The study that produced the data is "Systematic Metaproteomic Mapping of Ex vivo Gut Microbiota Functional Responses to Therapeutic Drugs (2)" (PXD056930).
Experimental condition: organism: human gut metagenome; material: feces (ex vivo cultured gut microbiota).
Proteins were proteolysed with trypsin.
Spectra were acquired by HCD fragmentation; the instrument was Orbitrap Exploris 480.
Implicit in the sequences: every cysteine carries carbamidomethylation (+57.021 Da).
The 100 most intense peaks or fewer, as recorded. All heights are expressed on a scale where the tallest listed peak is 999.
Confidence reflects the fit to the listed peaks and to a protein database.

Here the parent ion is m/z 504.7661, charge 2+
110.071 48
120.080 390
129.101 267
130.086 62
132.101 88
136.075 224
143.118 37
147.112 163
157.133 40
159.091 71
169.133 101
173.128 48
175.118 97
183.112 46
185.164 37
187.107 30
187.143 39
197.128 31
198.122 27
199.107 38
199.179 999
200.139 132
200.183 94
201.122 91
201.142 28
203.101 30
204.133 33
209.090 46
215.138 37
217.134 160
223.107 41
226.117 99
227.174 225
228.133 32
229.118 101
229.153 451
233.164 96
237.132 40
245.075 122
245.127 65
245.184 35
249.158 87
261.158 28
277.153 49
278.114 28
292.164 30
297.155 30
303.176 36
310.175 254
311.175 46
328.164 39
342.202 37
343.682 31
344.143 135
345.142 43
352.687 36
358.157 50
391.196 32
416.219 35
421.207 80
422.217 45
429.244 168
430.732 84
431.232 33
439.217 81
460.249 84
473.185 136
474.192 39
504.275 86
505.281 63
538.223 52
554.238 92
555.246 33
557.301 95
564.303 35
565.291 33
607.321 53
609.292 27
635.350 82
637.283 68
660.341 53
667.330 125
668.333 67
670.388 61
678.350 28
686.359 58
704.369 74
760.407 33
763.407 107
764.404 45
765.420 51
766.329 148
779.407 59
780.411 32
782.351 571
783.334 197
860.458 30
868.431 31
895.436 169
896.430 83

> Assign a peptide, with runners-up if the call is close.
{"LIDLDEYK": 0.99}

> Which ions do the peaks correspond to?
129.101 [y1-18] | 130.086 [y1-17] | 136.075 [immonium Y] | 147.112 [y1] | 199.179 [a2] | 200.183 [a2 iso1] | 227.174 [b2] | 292.164 [y2-18] | 310.175 [y2] | 311.175 [y2 iso1] | 342.202 [b3] | 344.143 [int. DLD] | 358.157 [int. LDE] | 421.207 [y3-18] | 439.217 [y3] | 473.185 [int. DLDE] | 474.192 [int. DLDE iso1] | 554.238 [y4] | 555.246 [y4 iso1] | 667.330 [y5] | 668.333 [y5 iso1] | 782.351 [y6] | 895.436 [y7]

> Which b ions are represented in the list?
b2 and b3.